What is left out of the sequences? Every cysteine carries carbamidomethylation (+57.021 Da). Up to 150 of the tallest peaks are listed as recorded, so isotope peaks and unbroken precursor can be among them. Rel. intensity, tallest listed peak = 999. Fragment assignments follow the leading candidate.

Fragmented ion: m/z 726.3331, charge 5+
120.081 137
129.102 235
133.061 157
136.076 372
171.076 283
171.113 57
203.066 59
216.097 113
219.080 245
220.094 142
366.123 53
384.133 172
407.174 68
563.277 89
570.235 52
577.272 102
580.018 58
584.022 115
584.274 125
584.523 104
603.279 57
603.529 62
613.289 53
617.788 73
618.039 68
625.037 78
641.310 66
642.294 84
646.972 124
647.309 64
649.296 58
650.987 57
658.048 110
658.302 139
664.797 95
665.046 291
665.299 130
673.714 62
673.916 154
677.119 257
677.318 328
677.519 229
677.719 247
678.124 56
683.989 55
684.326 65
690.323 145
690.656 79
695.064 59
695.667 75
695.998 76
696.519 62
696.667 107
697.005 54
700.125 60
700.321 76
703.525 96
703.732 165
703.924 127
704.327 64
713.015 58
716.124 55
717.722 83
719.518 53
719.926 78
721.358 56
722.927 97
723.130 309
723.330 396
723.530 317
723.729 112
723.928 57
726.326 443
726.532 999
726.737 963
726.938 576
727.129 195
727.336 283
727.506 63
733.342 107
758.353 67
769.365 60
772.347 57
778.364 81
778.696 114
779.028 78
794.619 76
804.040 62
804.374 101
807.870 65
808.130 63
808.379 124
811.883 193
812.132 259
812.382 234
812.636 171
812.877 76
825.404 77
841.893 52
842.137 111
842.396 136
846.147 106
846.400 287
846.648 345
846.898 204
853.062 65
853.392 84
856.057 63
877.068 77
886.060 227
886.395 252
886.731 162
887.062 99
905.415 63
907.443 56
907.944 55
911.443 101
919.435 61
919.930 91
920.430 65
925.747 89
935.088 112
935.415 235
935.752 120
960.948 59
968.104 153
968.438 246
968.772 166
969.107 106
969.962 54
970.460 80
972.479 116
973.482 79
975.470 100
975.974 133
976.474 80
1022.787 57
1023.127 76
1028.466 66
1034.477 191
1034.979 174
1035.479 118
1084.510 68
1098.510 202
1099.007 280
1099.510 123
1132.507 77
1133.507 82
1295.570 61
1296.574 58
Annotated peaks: y1 = 133.06 | y2 = 220.09 | y5 = 563.28 | y7 = 825.40 | y8 = 972.48 | y9 = 1132.51 | y10 = 1295.57 | y27^5+ = 677.12 | b3 = 384.13 | b15^2+ = 919.44 | b15^3+ = 613.29 | b16^2+ = 969.96 | b16^3+ = 646.97 | b17^2+ = 1034.48 | b18^2+ = 1098.51 | b19^3+ = 778.36 | b21^3+ = 886.06 | b22^3+ = 935.09 | b23^3+ = 968.10 | y2-NH3 = 203.07 | y7-NH3 = 808.38 | b3-H2O = 366.12 | b14-NH3^2+ = 846.40 | b16-H2O^2+ = 960.95 | a2 = 219.08 | parent-NH3^5+ = 722.93 | int. CFV = 407.17 | int. YCFV = 570.24 | imm. F = 120.08 | imm. Y = 136.08 | b16^3+ isotope = 647.31 | y27^5+ isotope = 677.32 | y27^5+ 2nd isotope = 677.52 | y27^5+ 3rd isotope = 677.72 | parent-NH3^5+ isotope = 723.13 | parent-NH3^5+ 2nd isotope = 723.33 | parent-NH3^5+ 3rd isotope = 723.53 | b19^3+ isotope = 778.70 | b19^3+ 2nd isotope = 779.03 | b14-NH3^2+ isotope = 846.90 | b21^3+ isotope = 886.40 | b21^3+ 2nd isotope = 886.73 | b21^3+ 3rd isotope = 887.06 | b15^2+ isotope = 919.93 | b15^2+ 2nd isotope = 920.43 | b22^3+ isotope = 935.42 | b22^3+ 2nd isotope = 935.75 | b23^3+ isotope = 968.44 | b23^3+ 2nd isotope = 968.77 | b23^3+ 3rd isotope = 969.11 | b16^2+ isotope = 970.46 | y8 isotope = 973.48 | b17^2+ isotope = 1034.98 | b17^2+ 2nd isotope = 1035.48 | b18^2+ isotope = 1099.01 | b18^2+ 2nd isotope = 1099.51 | y9 isotope = 1133.51 | y10 isotope = 1296.57
Peptide: DMHANRSEELRQQLETEQHYCFVYKSQSN - 90%
PTMs: only the fixed ones
Chemical formula: C152H231N47O53S2
Calculated monoisotopic mass: 3626.6267 Da
Precursor error: +0.7 ppm
Bonds covered: 14 of 28
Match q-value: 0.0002
Protein: Rho-associated protein kinase let-502 (LOC113493196, A0A7E5VF05)
Residues: 822-850
Organism: Trichoplusia ni
Measured neutral mass: 3626.629 Da
Order not fixed by the main ion series: D1-M2, A4-E15, K25-Q27

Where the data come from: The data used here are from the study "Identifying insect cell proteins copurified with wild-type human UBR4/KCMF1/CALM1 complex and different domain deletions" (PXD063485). The material is from Trichoplusia ni. Sample conditions: strain: High Five cells; material: purified recombinant human UBR4/KCMF1/CALM1 complex with copurified insect proteins; extract: HisTrap affinity and size-exclusion purification. The digestion used Asp-N. Instrument = Orbitrap Exploris 480; fragmentation = HCD.